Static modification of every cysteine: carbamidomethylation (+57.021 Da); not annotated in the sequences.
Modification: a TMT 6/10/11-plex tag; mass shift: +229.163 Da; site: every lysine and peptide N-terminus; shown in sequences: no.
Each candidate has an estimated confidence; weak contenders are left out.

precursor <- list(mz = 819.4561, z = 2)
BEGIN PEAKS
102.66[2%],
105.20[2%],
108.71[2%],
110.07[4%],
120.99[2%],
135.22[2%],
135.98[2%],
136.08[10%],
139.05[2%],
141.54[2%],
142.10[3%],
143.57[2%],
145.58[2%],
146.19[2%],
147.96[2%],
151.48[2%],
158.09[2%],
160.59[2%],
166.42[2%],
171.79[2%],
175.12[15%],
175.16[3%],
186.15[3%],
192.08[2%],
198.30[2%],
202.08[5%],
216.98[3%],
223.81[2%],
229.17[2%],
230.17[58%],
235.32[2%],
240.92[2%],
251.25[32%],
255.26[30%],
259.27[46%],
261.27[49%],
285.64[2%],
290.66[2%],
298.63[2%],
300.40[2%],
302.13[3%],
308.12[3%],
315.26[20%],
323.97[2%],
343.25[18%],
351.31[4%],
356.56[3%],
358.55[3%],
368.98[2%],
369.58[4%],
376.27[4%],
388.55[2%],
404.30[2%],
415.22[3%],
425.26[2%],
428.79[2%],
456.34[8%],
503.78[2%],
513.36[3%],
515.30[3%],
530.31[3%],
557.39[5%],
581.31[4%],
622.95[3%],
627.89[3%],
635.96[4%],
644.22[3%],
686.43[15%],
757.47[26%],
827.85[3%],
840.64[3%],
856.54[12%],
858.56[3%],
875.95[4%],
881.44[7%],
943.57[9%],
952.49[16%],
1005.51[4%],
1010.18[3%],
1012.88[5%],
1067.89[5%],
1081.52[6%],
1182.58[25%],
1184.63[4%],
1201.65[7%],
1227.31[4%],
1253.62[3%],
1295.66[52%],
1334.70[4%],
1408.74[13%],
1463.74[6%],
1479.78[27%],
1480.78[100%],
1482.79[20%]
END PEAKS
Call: ILTEAVSNSGYVR
Chance of being right: 99%
Alternatives: nothing close
Modifications: only the fixed ones
Chemical formula: C69[13C]4H121N18[15N]O23
Calculated mass: 1636.8987 Da
Precursor error: -0.7 ppm
Intensity explained: 40%
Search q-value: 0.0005
Source protein: G8 domain-containing protein (MGAL_10B015038, A0A8B6BGH7)
Taxon: Mytilus galloprovincialis
Measured neutral mass: 1636.898 Da
Stretches of unproven order: S9-G10, Y11-V12
Fragment annotation:
  175.12 y1
  581.31 y5
  881.44 y8
  952.49 y9
  1081.52 y10
  1182.58 y11
  1295.66 y12
  343.25 b1
  456.34 b2
  557.39 b3
  686.43 b4
  757.47 b5
  856.54 b6
  943.57 b7
  1201.65 b10
  158.09 y1-NH3
  1184.63 b10-NH3
  315.26 a1
  302.13 int TEA
  308.12 int SGY
  415.22 int LTEA
  136.08 immonium Y
  230.17 cleaved tag

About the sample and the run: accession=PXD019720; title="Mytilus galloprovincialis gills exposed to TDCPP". The sample originates from Mytilus galloprovincialis. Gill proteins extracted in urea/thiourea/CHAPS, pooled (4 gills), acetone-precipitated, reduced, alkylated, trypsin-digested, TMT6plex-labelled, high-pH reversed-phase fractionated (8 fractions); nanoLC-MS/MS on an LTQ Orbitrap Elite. Sample details: run type: fraction series; material: gills; mixed conditions: control, solvent control (acetone) and TDCPP 10 µg/L at 7 and 28 days; extract: high pH reversed-phase peptide fraction; fraction: fraction 5. Proteolytic enzyme: trypsin. Instrument used: LTQ Orbitrap Elite.